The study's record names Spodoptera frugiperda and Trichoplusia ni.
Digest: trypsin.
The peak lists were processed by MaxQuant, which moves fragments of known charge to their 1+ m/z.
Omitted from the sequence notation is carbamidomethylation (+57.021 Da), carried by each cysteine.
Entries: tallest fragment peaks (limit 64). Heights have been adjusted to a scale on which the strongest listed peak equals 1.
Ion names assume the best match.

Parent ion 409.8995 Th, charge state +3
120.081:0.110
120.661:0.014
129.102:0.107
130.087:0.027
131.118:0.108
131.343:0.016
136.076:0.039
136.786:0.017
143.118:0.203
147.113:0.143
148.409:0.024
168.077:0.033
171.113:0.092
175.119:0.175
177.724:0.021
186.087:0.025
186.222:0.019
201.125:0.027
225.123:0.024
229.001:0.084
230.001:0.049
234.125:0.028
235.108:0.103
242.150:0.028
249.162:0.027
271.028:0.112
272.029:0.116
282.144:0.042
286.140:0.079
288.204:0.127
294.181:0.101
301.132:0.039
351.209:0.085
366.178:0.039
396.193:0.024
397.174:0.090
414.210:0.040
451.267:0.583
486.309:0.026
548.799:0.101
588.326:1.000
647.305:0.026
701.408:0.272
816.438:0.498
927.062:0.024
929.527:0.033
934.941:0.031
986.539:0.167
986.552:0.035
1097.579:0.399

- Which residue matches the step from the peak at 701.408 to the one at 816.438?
  A gap of 115.030 fits aspartate (D), residue mass 115.027.

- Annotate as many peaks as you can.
  175.119 -> y1 +R; 288.204 -> y2 +I; 451.267 -> y3 +Y; 588.326 -> y4 +H; 701.408 -> y5 +L; 351.209 -> y5^2; 816.438 -> y6 +D; 929.527 -> y7 +L; 986.539 -> y8 +G; 242.150 -> b2 +IQ; 1097.579 -> y9-17; 548.799 -> y9-18^2; 225.123 -> b2-17; 282.144 -> b3-17; 143.118 -> internal-GL-28; 171.113 -> internal-GL; 186.087 -> internal-QG; 286.140 -> internal-GLD; 301.132 -> internal-HY; 366.178 -> internal-DLH; 136.076 -> Y immonium

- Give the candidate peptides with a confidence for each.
  1. IQGLDLHYIR, 99%

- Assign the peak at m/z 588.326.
  The ion y4 gives the peak at m/z 588.326; it corresponds to the last 4 residues (HYIR), charge 1+.